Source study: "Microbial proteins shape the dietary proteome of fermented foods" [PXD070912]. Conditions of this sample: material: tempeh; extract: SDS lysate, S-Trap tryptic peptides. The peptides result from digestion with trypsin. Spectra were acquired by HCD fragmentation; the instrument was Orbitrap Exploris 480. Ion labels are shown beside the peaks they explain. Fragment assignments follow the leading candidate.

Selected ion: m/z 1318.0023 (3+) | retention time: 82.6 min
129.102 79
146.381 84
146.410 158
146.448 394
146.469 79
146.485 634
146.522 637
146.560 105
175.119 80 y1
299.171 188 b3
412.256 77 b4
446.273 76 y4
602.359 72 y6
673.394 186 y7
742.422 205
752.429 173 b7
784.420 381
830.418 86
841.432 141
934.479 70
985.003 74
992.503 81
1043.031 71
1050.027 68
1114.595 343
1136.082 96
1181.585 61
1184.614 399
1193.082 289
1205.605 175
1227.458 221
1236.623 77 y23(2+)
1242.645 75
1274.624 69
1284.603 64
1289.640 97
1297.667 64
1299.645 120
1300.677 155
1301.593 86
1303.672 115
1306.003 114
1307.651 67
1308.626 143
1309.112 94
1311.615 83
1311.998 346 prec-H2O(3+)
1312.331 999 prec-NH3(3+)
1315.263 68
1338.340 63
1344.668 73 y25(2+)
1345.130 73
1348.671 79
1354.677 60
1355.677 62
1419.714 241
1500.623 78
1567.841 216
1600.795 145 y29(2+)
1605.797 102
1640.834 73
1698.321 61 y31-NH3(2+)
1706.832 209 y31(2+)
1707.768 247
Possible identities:
  LNALKPDNRIESEGGLIETWNPNNKPFQCAGVALSR (0.90)
Modifications: none
Monoisotopic mass: 3951.0061 Da
Matched intensity: 27%
Bond coverage: 10 of 35
Order not fixed by the main ion series: L1-A3, P6-D7, N8-E11, S12-E13, G14-C29, G31-V32, A33-S35